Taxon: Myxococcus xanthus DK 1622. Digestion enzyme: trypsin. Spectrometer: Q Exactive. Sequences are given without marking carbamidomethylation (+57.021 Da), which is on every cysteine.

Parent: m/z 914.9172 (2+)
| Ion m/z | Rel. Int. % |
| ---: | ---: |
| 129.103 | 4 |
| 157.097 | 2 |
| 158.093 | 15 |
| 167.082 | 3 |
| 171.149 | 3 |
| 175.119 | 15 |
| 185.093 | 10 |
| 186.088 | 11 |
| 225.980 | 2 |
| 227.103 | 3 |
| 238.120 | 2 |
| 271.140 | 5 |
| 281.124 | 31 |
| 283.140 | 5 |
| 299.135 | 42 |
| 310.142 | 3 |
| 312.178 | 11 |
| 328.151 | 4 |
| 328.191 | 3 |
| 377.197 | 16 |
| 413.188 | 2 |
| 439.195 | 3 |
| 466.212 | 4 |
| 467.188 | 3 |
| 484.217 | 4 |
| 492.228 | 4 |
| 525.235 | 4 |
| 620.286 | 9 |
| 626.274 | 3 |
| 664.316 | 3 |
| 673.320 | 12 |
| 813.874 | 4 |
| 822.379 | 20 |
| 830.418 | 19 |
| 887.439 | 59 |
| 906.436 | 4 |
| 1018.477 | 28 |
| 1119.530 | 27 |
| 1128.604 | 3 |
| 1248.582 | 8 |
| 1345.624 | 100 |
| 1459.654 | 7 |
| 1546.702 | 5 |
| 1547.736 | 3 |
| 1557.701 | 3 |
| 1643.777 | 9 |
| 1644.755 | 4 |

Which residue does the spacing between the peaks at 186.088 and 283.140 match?
Observed difference: 97.052. Matching residue: proline (P). Residue mass: 97.053.

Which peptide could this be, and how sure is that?
NAPSNPETMGPIQDAMR
Conf.: 0.99

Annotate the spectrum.
1345.624 is y12; 887.439 is y8; 299.135 is internal PSN; 281.124 is internal PSN-H2O; 1018.477 is y9; 1119.530 is y10; 822.379 is y15^2; 830.418 is y7; 377.197 is y3; 175.119 is y1; 158.093 is a2; 673.320 is y12^2; 186.088 is b2; 185.093 is internal PS; 1643.777 is y15; 620.286 is y5; 1248.582 is y11; 1459.654 is y13; 283.140 is b3; 1546.702 is y14; 525.235 is internal PSNPE; 466.212 is b5-H2O; 328.151 is internal PET; 492.228 is y4; 813.874 is y15-NH3^2; 484.217 is b5; 664.316 is y12-H2O^2; 167.082 is internal PS-H2O; 227.103 is internal PE; 310.142 is internal PET-H2O; 467.188 is b5-NH3; 157.097 is internal PS-CO

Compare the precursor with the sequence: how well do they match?
The expected m/z is 914.9195, making the error -2.5 ppm.